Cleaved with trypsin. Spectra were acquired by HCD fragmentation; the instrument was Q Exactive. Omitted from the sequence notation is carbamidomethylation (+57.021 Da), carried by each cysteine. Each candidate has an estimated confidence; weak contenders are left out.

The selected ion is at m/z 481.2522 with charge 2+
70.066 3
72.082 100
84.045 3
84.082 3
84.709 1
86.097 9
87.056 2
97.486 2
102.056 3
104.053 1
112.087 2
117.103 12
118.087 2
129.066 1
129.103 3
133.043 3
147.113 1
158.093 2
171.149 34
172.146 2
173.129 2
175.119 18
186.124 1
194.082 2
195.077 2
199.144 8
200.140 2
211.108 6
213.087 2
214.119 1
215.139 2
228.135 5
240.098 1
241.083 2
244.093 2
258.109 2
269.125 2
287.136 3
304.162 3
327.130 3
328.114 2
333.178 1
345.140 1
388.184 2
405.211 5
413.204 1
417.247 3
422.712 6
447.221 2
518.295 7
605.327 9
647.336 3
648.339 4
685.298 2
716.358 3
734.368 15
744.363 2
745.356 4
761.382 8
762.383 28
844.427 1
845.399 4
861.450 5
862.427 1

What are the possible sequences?
1. VQESLTER, probability 0.99

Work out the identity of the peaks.
  72.082 imm(V)
  84.045 imm(E-18)
  86.097 imm(L/I)
  102.056 imm(E)
  112.087 imm(R-17)
  158.093 y1-17
  175.119 y1
  200.140 a2
  211.108 b2-17
  215.139 internal LT
  228.135 b2
  240.098 internal QE-18
  258.109 internal QE
  287.136 y2-17
  304.162 y2
  327.130 internal QES-18
  345.140 internal QES
  388.184 y3-17
  405.211 y3
  422.712 y7-18(2+)
  518.295 y4
  605.327 y5
  716.358 y6-18
  734.368 y6
  845.399 y7-17
  862.427 y7